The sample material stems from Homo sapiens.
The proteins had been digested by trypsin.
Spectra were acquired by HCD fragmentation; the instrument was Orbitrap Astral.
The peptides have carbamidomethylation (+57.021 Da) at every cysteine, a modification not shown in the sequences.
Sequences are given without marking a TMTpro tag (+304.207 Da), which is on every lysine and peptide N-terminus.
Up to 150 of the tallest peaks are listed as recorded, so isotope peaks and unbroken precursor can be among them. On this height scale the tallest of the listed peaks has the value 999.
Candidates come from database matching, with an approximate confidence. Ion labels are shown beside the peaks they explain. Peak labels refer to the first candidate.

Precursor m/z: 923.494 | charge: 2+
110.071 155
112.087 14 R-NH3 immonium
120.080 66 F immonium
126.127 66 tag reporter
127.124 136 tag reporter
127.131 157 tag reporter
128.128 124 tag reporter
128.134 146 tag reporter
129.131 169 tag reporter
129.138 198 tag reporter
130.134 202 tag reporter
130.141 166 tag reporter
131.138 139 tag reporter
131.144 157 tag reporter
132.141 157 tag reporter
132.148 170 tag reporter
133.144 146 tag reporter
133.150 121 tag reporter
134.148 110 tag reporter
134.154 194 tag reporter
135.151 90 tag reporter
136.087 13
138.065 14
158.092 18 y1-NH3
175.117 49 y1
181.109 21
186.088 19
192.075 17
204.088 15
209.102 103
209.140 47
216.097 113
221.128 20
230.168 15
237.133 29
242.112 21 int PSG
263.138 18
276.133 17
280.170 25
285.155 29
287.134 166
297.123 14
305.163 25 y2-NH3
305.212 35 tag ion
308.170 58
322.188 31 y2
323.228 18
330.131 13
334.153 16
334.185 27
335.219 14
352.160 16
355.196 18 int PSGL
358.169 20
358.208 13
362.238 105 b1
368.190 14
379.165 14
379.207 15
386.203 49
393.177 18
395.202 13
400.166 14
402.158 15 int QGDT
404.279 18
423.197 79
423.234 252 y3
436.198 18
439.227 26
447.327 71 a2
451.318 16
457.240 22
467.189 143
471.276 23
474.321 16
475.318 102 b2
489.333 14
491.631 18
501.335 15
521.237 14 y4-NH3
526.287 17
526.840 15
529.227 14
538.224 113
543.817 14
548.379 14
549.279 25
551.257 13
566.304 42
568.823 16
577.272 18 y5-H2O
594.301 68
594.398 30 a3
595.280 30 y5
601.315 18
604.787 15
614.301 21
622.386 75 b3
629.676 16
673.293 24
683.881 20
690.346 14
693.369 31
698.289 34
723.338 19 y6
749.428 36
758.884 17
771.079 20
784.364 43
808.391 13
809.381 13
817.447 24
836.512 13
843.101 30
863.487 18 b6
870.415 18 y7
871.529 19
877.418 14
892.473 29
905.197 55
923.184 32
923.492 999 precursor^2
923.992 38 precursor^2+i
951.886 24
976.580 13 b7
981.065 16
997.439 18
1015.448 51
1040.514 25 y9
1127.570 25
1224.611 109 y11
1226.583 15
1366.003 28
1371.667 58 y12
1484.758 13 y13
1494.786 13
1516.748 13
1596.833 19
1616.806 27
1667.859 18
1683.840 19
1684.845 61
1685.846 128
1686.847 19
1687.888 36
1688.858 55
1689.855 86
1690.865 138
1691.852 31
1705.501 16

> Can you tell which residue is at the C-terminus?
R, that is, arginine.

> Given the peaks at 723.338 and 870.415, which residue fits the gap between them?
The residue matching the gap of 147.077 is phenylalanine (F), residue mass 147.068.

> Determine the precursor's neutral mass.
The neutral mass is 1844.973 Da, from (m/z − 1.00728) × 2.

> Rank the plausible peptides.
{"GIFPSGLFQGDTFR": "firm"}